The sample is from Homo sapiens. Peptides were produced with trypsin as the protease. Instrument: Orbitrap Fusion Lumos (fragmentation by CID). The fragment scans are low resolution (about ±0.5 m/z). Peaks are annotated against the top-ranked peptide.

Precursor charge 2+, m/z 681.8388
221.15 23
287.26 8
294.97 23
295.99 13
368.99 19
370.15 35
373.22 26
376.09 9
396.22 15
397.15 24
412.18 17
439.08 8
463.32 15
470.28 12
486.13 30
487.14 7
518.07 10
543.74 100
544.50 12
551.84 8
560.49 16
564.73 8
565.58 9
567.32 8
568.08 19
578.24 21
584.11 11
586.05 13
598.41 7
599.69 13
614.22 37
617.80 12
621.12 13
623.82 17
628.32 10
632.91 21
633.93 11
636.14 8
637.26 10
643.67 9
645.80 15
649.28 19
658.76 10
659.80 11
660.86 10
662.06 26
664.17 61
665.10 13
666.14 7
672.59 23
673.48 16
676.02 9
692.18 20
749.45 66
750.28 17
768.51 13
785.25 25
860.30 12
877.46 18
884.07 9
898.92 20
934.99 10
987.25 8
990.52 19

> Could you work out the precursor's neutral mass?
1361.663 Da. Working: subtract the proton mass 1.00728 from the m/z, then multiply by 2.

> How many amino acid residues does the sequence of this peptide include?
It has 10 residues.

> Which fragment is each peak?
y1 +K(tmt) 376.09, y2 +S 463.32, y3 +D 578.24, y5 +GN 749.45, y6 +Q 877.46, y7 +L 990.52, y8^2 +E 560.49, b3 +NEE 373.22, b4 +L 486.13, b5 +Q 614.22, b7 +GN 785.25, b9 +DS 987.25, b4 13C 487.14, y5 13C 750.28

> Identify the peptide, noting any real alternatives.
NEELQGNDSK(tmt), probability 99%

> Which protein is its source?
Zinc finger MYM-type protein 2 (ZMYM2, Q9UBW7), residues 89 to 98.

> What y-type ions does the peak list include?
y1, y2, y3, y5, y6, y7 and y8.

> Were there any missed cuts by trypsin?
No site was missed.

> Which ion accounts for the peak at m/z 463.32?
m/z 463.32 is labelled y2, which refers to the last 2 residues (SK), charge 1+.